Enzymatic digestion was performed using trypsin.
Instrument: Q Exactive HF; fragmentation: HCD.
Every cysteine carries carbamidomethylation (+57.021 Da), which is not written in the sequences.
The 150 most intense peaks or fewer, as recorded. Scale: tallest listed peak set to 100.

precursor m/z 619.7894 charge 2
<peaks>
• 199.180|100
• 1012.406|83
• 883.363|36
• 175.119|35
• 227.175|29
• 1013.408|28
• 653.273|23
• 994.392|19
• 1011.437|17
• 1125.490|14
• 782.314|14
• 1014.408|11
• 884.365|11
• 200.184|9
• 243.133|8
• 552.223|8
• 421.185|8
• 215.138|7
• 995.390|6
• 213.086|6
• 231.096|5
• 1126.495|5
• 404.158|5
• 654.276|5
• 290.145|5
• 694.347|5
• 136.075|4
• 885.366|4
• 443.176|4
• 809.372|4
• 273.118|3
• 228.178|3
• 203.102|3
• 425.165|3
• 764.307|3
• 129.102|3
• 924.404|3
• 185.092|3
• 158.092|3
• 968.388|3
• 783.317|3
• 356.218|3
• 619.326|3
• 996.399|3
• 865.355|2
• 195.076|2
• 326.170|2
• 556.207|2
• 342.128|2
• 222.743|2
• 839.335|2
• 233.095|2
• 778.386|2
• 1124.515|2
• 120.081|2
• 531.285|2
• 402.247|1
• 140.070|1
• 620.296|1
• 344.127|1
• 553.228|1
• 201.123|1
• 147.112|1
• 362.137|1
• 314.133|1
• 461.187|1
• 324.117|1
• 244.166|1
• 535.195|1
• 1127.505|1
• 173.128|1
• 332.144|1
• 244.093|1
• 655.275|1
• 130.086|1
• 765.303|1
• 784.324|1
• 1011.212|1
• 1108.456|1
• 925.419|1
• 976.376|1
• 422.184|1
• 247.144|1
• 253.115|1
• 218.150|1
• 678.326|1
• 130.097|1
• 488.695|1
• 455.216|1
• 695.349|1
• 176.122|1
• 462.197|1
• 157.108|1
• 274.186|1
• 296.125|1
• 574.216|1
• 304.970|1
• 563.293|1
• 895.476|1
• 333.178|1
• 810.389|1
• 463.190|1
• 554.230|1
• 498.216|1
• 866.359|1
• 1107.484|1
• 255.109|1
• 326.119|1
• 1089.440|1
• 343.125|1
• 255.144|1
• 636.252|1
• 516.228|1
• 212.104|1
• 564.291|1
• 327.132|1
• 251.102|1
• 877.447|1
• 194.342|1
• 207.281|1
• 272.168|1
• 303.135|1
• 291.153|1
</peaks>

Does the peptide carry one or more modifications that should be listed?
No, there is none to report.

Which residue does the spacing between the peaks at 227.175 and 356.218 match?
The spacing comes out at 129.043. That corresponds to glutamate (E), residue mass 129.043.

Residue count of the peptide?
The peptide has 10 residues.

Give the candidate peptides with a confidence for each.
IIETETMMDR
Certainty: very strong
Other contenders: -

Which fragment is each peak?
* 157.108 = y1-H2O+
* 158.092 = y1-NH3+
* 175.119 = y1+
* 176.122 = y1+ isotope
* 199.180 = a2+
* 200.184 = a2+ isotope
* 203.102 = internal-ET-CO
* 213.086 = internal-ET-H2O
* 215.138 = internal-IE-CO
* 227.175 = b2+
* 228.178 = b2+ isotope
* 231.096 = internal-ET
* 233.095 = internal-TM
* 243.133 = internal-IE
* 273.118 = y2-NH3+
* 290.145 = y2+
* 314.133 = internal-TET-H2O
* 332.144 = internal-TET
* 344.127 = internal-ETM-H2O
* 356.218 = b3+
* 362.137 = internal-ETM
* 404.158 = y3-NH3+
* 421.185 = y3+
* 461.187 = internal-ETET
* 535.195 = y4-NH3+
* 552.223 = y4+
* 553.228 = y4+ isotope
* 554.230 = y4+ 2nd isotope
* 636.252 = y5-NH3+
* 653.273 = y5+
* 654.276 = y5+ isotope
* 655.275 = y5+ 2nd isotope
* 764.307 = y6-H2O+
* 765.303 = y6-H2O+ isotope
* 782.314 = y6+
* 783.317 = y6+ isotope
* 784.324 = y6+ 2nd isotope
* 865.355 = y7-H2O+
* 866.359 = y7-H2O+ isotope
* 883.363 = y7+
* 884.365 = y7+ isotope
* 885.366 = y7+ 2nd isotope
* 994.392 = y8-H2O+
* 995.390 = y8-H2O+ isotope
* 996.399 = y8-H2O+ 2nd isotope
* 1012.406 = y8+
* 1013.408 = y8+ isotope
* 1014.408 = y8+ 2nd isotope
* 1107.484 = y9-H2O+
* 1108.456 = y9-NH3+
* 1125.490 = y9+
* 1126.495 = y9+ isotope
* 1127.505 = y9+ 2nd isotope

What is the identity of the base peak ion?
mz=199.180; ion=a2+; description=the first 2 residues (II), charge 1+, minus CO

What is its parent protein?
Armadillo repeat-containing protein 8 (Armc8, Q9DBR3), residues 379 to 388.